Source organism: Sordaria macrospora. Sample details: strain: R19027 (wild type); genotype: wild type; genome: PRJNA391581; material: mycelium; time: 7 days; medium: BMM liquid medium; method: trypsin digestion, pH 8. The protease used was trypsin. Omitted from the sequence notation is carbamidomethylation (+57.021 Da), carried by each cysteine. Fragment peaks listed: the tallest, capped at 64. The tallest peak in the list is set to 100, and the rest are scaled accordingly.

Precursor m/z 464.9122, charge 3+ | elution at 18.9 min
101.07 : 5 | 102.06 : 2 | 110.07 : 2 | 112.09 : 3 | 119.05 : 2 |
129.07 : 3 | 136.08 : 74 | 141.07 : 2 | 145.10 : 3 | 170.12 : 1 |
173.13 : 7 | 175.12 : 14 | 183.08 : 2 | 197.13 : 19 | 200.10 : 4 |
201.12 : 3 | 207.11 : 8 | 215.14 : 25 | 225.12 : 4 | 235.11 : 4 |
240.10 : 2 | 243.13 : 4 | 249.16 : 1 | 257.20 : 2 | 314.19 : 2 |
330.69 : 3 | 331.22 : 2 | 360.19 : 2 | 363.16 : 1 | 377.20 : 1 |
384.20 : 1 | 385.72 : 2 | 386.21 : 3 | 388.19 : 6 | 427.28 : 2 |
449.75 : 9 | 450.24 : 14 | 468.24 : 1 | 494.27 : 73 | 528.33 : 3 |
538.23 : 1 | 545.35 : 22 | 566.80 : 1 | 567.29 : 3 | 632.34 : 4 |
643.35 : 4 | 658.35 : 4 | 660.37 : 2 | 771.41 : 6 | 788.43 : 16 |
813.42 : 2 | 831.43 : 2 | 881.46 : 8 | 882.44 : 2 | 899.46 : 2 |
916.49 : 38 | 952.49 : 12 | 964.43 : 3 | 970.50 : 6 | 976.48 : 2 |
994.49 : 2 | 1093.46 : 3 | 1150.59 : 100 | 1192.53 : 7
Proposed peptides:
  ELYAQQDTLRR (high, 99%)
Mods: none
Elemental formula: C59H97N19O20
Monoisotopic mass: 1391.7157 Da
Explained intensity: 82%
Bond coverage: 9 of 10
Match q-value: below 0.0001
Protein: Myosin type II heavy chain (SMACR_01243, A0A8S8ZIF4)
Residues: 1306-1316
Peak identities:
- 101.07: immonium Q
- 102.06: a1
- 112.09: immonium R-NH3
- 136.08: immonium Y
- 175.12: y1
- 200.10: int AQ
- 207.11: int YA-CO
- 215.14: a2
- 225.12: b2-H2O
- 235.11: int YA
- 243.13: b2
- 314.19: y2-NH3
- 330.69: y5++
- 331.22: y2
- 363.16: int YAQ
- 384.20: y9+++
- 385.72: y6-H2O++
- 386.21: y6-NH3++
- 388.19: b3-H2O
- 427.28: y3-NH3
- 449.75: y7-H2O++
- 450.24: y7-NH3++
- 494.27: y8++
- 528.33: y4-NH3
- 545.35: y4
- 566.80: y9-H2O++
- 567.29: y9-NH3++
- 632.34: y10++
- 643.35: y5-NH3
- 660.37: y5
- 771.41: y6-NH3
- 788.43: y6
- 899.46: y7-NH3
- 916.49: y7
- 970.50: y8-NH3
- 1150.59: y9